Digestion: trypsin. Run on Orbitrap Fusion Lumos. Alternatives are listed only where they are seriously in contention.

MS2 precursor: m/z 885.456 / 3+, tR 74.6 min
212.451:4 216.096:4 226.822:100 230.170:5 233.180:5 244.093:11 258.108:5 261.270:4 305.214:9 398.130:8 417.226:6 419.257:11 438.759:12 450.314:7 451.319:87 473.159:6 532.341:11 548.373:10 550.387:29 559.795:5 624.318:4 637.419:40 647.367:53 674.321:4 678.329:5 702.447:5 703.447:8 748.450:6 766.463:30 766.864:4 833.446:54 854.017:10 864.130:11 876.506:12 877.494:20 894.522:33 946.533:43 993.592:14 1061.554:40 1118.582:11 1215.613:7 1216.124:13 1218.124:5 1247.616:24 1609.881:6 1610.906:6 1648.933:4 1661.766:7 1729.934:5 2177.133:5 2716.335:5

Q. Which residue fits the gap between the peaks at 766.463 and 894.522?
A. Spacing 128.059 -> glutamine (Q), residue mass 128.059.

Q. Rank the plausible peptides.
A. {"(+304.21)-NIDWLDGEGNDQVQESVK(+304.21)": "very high"}

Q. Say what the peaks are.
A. DQ-28 internal 216.10; DQ internal 244.09; QE internal 258.11; cleaved tag 305.21; b1 419.26; y5-18(2+) 438.76; y1 451.32; b2 532.34; y2 550.39; y3 637.42; b3 647.37; y4-18 748.45; y4 766.46; b4 833.45; y5-18 876.51; y5-17 877.49; y5 894.52; b5 946.53; y6 993.59; b6 1061.55; b7 1118.58; b8 1247.62; b12 1661.77